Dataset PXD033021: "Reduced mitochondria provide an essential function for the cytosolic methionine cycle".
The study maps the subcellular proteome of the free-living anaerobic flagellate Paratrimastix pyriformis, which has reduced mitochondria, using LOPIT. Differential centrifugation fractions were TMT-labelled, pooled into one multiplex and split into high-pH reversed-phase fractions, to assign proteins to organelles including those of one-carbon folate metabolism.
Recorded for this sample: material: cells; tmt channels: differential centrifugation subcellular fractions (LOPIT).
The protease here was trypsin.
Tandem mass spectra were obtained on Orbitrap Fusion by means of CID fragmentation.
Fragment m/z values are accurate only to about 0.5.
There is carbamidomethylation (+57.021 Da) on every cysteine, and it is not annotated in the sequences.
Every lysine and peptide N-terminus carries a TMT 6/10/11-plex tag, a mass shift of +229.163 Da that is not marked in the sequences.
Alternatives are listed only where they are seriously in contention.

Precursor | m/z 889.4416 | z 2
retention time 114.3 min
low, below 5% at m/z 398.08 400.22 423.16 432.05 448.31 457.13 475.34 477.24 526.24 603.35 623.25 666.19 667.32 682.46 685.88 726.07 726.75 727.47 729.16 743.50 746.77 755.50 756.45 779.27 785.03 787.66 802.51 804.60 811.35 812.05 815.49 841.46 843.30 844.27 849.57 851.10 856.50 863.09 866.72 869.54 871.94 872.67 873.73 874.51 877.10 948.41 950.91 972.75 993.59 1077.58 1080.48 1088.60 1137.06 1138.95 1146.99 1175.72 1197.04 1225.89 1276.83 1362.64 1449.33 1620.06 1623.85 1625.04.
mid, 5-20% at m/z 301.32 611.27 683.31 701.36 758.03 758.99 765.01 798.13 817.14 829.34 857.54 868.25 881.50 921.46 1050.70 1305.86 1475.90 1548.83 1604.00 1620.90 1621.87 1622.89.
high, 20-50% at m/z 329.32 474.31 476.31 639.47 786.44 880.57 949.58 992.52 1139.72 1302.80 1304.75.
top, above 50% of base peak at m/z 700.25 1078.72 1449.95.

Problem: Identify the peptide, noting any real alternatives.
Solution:
- VFYFYEPEGNQR | 0.99

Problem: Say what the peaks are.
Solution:
* 1078.72 = b6
* 700.25 = y6
* 1449.95 = y11
* 1139.72 = y9
* 474.31 = y4
* 1302.80 = y10
* 639.47 = b3
* 992.52 = y8
* 786.44 = b4
* 1304.75 = b8
* 476.31 = b2
* 329.32 = b1
* 880.57 = p-18(2+)
* 949.58 = b5
* 829.34 = y7
* 1050.70 = a6
* 301.32 = a1
* 611.27 = a3
* 701.36 = y6 13C
* 1475.90 = b10
* 1604.00 = b11
* 1305.86 = b8 13C
* 683.31 = y6-17
* 921.46 = a5
* 448.31 = a2
* 603.35 = y5
* 811.35 = y7-18
* 1175.72 = b7
* 682.46 = y6-18
* 475.34 = y4 13C
* 400.22 = y3-17
* 477.24 = b2 13C
* 993.59 = y8 13C

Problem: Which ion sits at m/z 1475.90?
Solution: The ion b10 accounts for m/z 1475.90: the first 10 residues (VFYFYEPEGN), charge 1+.

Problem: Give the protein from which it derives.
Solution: CAMK family protein kinase (PAPYR_6907, A0ABQ8UGN9), residues 78 to 89.

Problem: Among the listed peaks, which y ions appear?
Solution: y4, y5, y6, y7, y8, y9, y10 and y11.

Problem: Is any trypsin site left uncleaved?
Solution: No missed cleavages.